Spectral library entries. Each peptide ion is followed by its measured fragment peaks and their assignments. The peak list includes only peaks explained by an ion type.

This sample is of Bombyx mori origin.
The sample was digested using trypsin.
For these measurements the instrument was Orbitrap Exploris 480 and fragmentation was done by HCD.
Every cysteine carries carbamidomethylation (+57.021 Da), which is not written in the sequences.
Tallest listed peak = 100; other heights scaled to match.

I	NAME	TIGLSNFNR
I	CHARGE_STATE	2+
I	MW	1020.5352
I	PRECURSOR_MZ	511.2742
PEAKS
112.087 2 (immonium R-17)
120.081 11 (immonium F)
158.093 2 (y1-17)
175.120 10 (y1)
187.145 100 (a2)
197.129 2 (b2-18)
215.140 12 (b2)
240.135 2 (internal GLS-18)
244.166 3 (a3)
258.145 2 (internal GLS)
272.164 8 (b3)
436.227 2 (y3)
550.276 5 (y4)
586.329 2 (b6)
620.283 2 (y5-17)
637.306 20 (y5)
750.392 6 (y6)
789.416 4 (y7-18)
790.390 5 (y7-17)
807.413 83 (y7)
Match probability: 99%

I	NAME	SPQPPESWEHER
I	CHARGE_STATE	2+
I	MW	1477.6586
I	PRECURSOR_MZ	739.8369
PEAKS
157.097 19 (a2)
158.094 3 (y1-17)
167.080 4 (b2-18)
175.119 18 (y1)
185.093 10 (b2)
295.141 12 (b3-18)
304.163 4 (y2)
313.151 15 (b3)
441.223 9 (y3)
535.240 20 (y8^2)
570.264 3 (y4)
583.766 83 (y9^2)
638.787 11 (y10-18^2)
639.285 16 (y10-17^2)
756.345 5 (y5)
843.375 13 (y6)
972.419 8 (y7)
1069.471 46 (y8)
1149.505 7 (y9-17)
1166.525 100 (y9)
1277.560 7 (y10-17)
1294.586 10 (y10)
Match probability: 99%

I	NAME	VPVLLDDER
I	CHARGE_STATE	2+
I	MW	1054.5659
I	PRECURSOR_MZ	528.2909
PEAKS
158.093 4 (y1-17)
169.134 76 (a2)
175.119 20 (y1)
185.165 6 (internal VL-28)
197.129 65 (b2)
213.161 3 (internal VL)
296.198 7 (b3)
304.162 47 (y2)
310.214 14 (internal PVL)
409.281 3 (b4)
419.188 11 (y3)
478.758 21 (y8^2)
534.216 14 (y4)
647.301 40 (y5)
653.353 4 (internal PVLLDD)
743.362 2 (y6-17)
760.385 100 (y6)
859.454 55 (y7)
956.508 23 (y8)
Match probability: 99%

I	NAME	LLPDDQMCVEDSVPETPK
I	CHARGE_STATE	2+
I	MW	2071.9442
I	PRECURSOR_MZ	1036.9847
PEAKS
185.093 4 (internal PD-28)
199.109 2 (internal TP)
199.181 21 (a2)
213.088 11 (internal PD)
226.156 7 (y2-18)
227.103 5 (internal PE)
227.177 7 (b2)
244.166 45 (y2)
260.108 2 (internal QM)
310.143 2 (internal PET-18)
328.115 24 (internal PDD)
328.154 9 (internal PET)
345.215 15 (y3)
359.122 3 (internal DDQ)
456.174 26 (internal PDDQ)
474.258 2 (y4)
553.301 10 (y5-18)
571.310 100 (y5)
587.215 16 (internal PDDQM)
670.382 6 (y6)
747.245 8 (internal PDDQMC)
757.416 12 (y7)
872.440 11 (y8)
914.897 3 (y16-18^2)
915.392 6 (y16-17^2)
923.900 21 (y16^2)
980.449 2 (y17^2)
983.472 3 (y9-18)
1001.482 27 (y9)
1100.551 14 (y10)
1260.580 28 (y11)
1373.615 2 (y12-18)
1391.625 16 (y12)
1519.682 4 (y13)
1634.719 3 (y14)
1635.709 4 (y14 isotope)
1749.750 4 (y15)
1846.785 7 (y16)
Match probability: 99%

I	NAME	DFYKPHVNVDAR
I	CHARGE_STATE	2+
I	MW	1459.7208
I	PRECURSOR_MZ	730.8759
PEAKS
175.120 48 (y1)
235.108 18 (a2)
246.156 40 (y2)
263.103 18 (b2)
405.719 7 (y7^2)
454.249 5 (y8^2)
518.295 7 (y9^2)
574.293 6 (y5)
673.361 9 (y6)
721.867 6 (parent-18^2)
810.436 7 (y7)
890.459 6 (y8-17)
907.476 100 (y8)
1215.597 7 (b10)
Match probability: 90%

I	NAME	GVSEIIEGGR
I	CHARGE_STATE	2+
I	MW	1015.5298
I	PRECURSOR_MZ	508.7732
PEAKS
112.087 3 (immonium R-17)
129.103 100 (a2)
157.098 30 (b2)
158.092 6 (y1-17)
169.097 3 (internal VS-18)
175.120 20 (y1)
187.109 2 (internal VS)
189.088 14 (internal SE-28)
199.073 6 (internal SE-18)
199.180 5 (internal II-28)
215.114 2 (y2-17)
215.140 8 (internal EI-28)
217.082 31 (internal SE)
226.119 10 (b3-18)
227.178 3 (internal II)
232.141 7 (y2)
243.134 5 (internal EI)
244.130 7 (b3)
272.137 5 (y3-17)
289.163 26 (y3)
312.154 2 (internal SEI-18)
330.167 11 (internal SEI)
345.180 2 (a4)
355.163 10 (b4-18)
373.174 5 (b4)
400.194 3 (y4-18)
401.178 4 (y4-17)
418.206 34 (y4)
499.767 3 (parent-18^2)
500.258 2 (parent-17^2)
514.263 3 (y5-17)
531.290 68 (y5)
644.375 51 (y6)
773.414 17 (y7)
842.435 4 (b9)
860.450 62 (y8)
Match probability: 99%